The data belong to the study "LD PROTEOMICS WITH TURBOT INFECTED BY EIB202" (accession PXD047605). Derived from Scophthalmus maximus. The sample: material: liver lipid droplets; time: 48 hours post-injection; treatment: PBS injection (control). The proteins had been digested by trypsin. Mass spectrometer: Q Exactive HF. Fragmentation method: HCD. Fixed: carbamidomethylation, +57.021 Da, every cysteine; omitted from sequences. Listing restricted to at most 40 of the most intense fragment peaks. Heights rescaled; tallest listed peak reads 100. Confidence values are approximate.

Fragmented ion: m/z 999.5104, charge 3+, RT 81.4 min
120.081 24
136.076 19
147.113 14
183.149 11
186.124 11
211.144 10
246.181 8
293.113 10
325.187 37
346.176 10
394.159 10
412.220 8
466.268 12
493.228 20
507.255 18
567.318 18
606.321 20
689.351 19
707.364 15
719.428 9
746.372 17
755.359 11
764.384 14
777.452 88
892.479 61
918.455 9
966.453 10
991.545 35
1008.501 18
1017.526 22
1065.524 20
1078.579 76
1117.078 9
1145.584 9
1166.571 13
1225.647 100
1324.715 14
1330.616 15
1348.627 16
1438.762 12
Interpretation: VTYELTGPGVDESPLNVFSVDPITGYVK, firm
Chemical formula: C137H210N30O45
Calculated monoisotopic mass: 2995.5066 Da
Precursor error: +0.9 ppm
Share of listed intensity explained: 85%
Bonds covered: 17 of 27
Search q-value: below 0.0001
Order not shown by the fragments: V1-E4, L5-T6, P8-G9, D11-S13, P14-L15, P22-I23, G25-Y26
Matched peaks: {"147.113": "y1", "246.181": "y2", "466.268": "y4", "567.318": "y5", "777.452": "y7", "892.479": "y8", "991.545": "y9", "1078.579": "y10", "1225.647": "y11", "1324.715": "y12", "1438.762": "y13", "1117.078": "y21++", "1145.584": "y22++", "493.228": "b4", "707.364": "b6", "764.384": "b7", "918.455": "b9", "1017.526": "b10", "1348.627": "b13", "346.176": "b3-H2O", "689.351": "b6-H2O", "746.372": "b7-H2O", "1330.616": "b13-H2O", "183.149": "internal PL-CO", "211.144": "internal PL", "293.113": "internal YE", "325.187": "internal PLN", "394.159": "internal TYE", "412.220": "internal SPLN", "120.081": "imm F", "136.076": "imm Y"}